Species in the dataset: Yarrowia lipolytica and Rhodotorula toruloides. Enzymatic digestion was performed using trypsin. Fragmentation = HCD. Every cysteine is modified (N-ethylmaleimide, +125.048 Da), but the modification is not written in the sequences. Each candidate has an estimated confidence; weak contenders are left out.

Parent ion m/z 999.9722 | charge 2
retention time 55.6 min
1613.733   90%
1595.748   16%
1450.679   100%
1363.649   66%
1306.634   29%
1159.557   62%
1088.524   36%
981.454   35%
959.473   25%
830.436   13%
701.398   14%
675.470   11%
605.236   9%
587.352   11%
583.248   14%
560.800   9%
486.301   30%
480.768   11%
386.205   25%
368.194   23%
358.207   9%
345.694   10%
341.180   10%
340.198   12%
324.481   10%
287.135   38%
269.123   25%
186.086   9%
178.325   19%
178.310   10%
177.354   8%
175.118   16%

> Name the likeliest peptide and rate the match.
1. ANTVYSGFAEEENTPTIR (prob. 99%)

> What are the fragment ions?
ion	m/z
y1	175.118
b2	186.086
b3-18	269.123
b3	287.135
a4	358.207
b4-18	368.194
b4	386.205
y4	486.301
y5	587.352
y6	701.398
y7	830.436
y8	959.473
y9	1088.524
y10	1159.557
y11	1306.634
y12	1363.649
y13	1450.679
y14-18	1595.748
y14	1613.733

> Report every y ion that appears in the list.
y1, y4, y5, y6, y7, y8, y9, y10, y11, y12, y13 and y14.

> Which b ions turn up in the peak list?
b2, b3 and b4.

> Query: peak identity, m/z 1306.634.
For m/z 1306.634, the assignment is y11: the last 11 residues (FAEEENTPTIR), charge 1+.

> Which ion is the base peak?
The ion at m/z 1450.679 is y13, corresponding to the last 13 residues (SGFAEEENTPTIR), charge 1+.